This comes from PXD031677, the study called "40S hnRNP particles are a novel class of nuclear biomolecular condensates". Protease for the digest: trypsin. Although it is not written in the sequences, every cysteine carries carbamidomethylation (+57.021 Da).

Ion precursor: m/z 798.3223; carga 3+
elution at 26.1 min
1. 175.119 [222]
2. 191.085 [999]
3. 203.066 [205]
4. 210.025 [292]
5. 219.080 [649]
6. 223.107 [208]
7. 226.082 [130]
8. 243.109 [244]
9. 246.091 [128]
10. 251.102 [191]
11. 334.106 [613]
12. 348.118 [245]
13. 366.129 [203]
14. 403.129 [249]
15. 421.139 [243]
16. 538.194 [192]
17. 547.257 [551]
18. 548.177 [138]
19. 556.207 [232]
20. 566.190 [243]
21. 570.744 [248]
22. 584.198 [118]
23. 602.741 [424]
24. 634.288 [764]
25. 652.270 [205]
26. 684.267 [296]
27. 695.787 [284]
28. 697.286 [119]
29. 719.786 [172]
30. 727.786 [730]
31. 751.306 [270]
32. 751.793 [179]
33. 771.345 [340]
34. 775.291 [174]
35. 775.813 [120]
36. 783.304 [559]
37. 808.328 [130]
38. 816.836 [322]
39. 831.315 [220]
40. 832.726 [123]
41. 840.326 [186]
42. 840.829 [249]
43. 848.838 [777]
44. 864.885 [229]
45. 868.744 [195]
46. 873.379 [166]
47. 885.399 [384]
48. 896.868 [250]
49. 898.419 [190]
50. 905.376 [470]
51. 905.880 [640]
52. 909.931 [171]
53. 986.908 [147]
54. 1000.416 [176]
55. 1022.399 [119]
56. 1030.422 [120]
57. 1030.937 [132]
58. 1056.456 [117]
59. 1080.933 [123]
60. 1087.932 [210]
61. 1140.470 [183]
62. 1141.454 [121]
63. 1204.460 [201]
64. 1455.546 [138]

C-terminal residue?
Arginine, written R.

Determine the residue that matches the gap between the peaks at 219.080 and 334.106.
Measured gap 115.026 versus residue mass 115.027: a match to aspartate (D).

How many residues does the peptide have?
Its length is 23 residues.

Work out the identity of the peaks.
175.119 = y1 +R | 547.257 = y7 | 634.288 = y8 +S | 771.345 = y9 +H | 885.399 = y10 +N | 1000.416 = y11 +D | 1204.460 = y13 +GM[Oxidation] | 602.741 = y13^2 | 684.267 = y14^2 +Y | 727.786 = y15^2 +S | 848.838 = y17^2 +NQ | 905.376 = y18^2 +L | 986.908 = y19^2 +Y | 1030.422 = y20^2 +S | 1087.932 = y21^2 +D | 219.080 = b2 +SM | 334.106 = b3 +D | 421.139 = b4 +S | 584.198 = b5 +Y | 697.286 = b6 +L | 1140.470 = y13-CH4SO | 570.744 = y13-CH4SO^2 | 652.270 = y14-CH4SO^2 | 695.787 = y15-CH4SO^2 | 783.304 = y16-NH3^2 | 816.836 = y17-CH4SO^2 | 840.326 = y17-NH3^2 | 873.379 = y18-CH4SO^2 | 896.868 = y18-NH3^2 | 403.129 = b4-H2O | 566.190 = b5-H2O | 191.085 = a2 | 556.207 = a5 | 203.066 = DS internal | 223.107 = SY-CO internal | 243.109 = NQ internal | 251.102 = SY internal | 348.118 = DSY-H2O internal | 366.129 = DSY internal | 840.829 = y17-NH3^2 isotope | 905.880 = y18^2 isotope

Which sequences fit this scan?
SMDSYLNQSYGM[Oxidation]DNHSGGGGGSR
Chance of being right: 99%

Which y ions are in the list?
y1, y7, y8, y9, y10, y11, y13, y14, y15, y17, y18, y19, y20 and y21.

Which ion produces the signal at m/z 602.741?
Peak at m/z 602.741, assigned y13^2: the last 13 residues (GMDNHSGGGGGSR), charge 2+.

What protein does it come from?
DBIRD complex subunit ZNF326 (ZNF326, Q5BKZ1), residues 48 to 70.